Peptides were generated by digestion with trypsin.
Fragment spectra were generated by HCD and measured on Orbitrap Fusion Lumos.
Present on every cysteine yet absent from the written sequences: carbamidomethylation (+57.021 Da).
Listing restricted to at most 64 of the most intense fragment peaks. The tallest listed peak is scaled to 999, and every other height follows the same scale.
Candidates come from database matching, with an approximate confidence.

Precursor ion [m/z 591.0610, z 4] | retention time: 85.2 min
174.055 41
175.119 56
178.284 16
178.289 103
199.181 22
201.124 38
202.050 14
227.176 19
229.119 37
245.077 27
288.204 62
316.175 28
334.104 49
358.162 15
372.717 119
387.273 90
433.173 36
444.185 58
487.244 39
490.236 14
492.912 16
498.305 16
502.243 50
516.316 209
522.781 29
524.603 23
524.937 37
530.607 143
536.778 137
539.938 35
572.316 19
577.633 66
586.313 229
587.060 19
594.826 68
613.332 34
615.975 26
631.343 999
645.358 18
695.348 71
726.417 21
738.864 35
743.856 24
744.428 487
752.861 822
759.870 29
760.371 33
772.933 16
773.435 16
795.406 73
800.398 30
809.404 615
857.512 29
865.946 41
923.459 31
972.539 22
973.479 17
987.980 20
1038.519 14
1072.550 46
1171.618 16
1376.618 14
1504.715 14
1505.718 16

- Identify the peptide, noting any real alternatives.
  - KMVEREEAVVW[+31.9898]DILDEVIR (confidence 90%)

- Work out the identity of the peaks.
  175.119 y1 | 199.181 int. IL-CO | 201.124 int. VE-CO | 227.176 int. IL | 229.119 int. VE | 245.077 int. DE | 288.204 y2 | 316.175 y5^2 | 334.104 int. W[+31.9898]D | 358.162 int. LDE | 372.717 y6^2 | 387.273 y3 | 433.173 int. VW[+31.9898]D | 487.244 b8^2 | 498.305 y4-H2O | 502.243 b12^3 | 516.316 y4 | 536.778 b9^2 | 539.938 b13^3 | 577.633 b14^3 | 586.313 b10^2 | 613.332 y5-H2O | 615.975 b15^3 | 631.343 y5 | 695.348 b11^2 | 726.417 y6-H2O | 743.856 b12-H2O^2 | 744.428 y6 | 752.861 b12^2 | 800.398 b13-H2O^2 | 809.404 b13^2 | 857.512 y7 | 865.946 b14^2 | 923.459 b15^2 | 972.539 y8 | 973.479 b8 | 987.980 b16^2 | 1072.550 b9 | 1171.618 b10 | 1504.715 b12 | 1505.718 b12 iso1

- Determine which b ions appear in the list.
  b8, b9, b10, b11, b12, b13, b14, b15 and b16.